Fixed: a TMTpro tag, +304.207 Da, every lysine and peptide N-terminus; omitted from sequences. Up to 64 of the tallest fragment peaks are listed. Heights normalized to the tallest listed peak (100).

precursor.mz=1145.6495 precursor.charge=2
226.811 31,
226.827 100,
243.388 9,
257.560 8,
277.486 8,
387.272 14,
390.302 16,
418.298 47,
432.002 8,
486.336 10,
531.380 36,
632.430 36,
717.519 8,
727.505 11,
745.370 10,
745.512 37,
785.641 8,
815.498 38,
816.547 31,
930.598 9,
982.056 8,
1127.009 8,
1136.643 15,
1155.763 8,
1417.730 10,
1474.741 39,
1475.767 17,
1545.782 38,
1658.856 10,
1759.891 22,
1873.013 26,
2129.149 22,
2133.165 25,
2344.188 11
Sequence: LLTLAGGTTNGGDLSEVLVR
P(correct): 0.85
Competing matches: LITLAGGTTNGGDLSEVIVR, probability 0.15
I/L variants: identical fragment masses.
Modified residues: only the fixed ones; Matched intensity: 62%; Source protein: Soluble ligand binding domain-containing protein (Bd3283, Q6MI86); Protein positions: 79-98; Species: Bdellovibrio bacteriovorus; Measured neutral mass: 2289.284 Da
Fragment ions, taking the likeliest candidate:
226.811 31 "?",
226.827 100 "?",
243.388 9 "?",
257.560 8 "?",
277.486 8 "?",
387.272 14 "y3+",
390.302 16 "a1+",
418.298 47 "b1+",
432.002 8 "?",
486.336 10 "y4+",
531.380 36 "b2+",
632.430 36 "b3+",
717.519 8 "a4+",
727.505 11 "b4-H2O+",
745.370 10 "?",
745.512 37 "b4+",
785.641 8 "?",
815.498 38 "y7+",
816.547 31 "b5+",
930.598 9 "b7+",
982.056 8 "?",
1127.009 8 "?",
1136.643 15 "precursor-H2O++",
1155.763 8 "?",
1417.730 10 "y14+",
1474.741 39 "y15+",
1475.767 17 "?",
1545.782 38 "y16+",
1658.856 10 "y17+",
1759.891 22 "y18+",
1873.013 26 "y19+",
2129.149 22 "?",
2133.165 25 "?",
2344.188 11 "?"

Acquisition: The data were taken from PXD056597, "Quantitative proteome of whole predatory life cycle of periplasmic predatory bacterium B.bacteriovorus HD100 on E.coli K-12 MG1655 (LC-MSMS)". The sample material stems from Bdellovibrio bacteriovorus HD100. Recorded for this sample: strain: HD100 and K-12 MG1655; material: cell pellet; genotype: wild type; medium: Ca/HEPES buffer. Digestion: trypsin. Spectrometer: Orbitrap Fusion Lumos.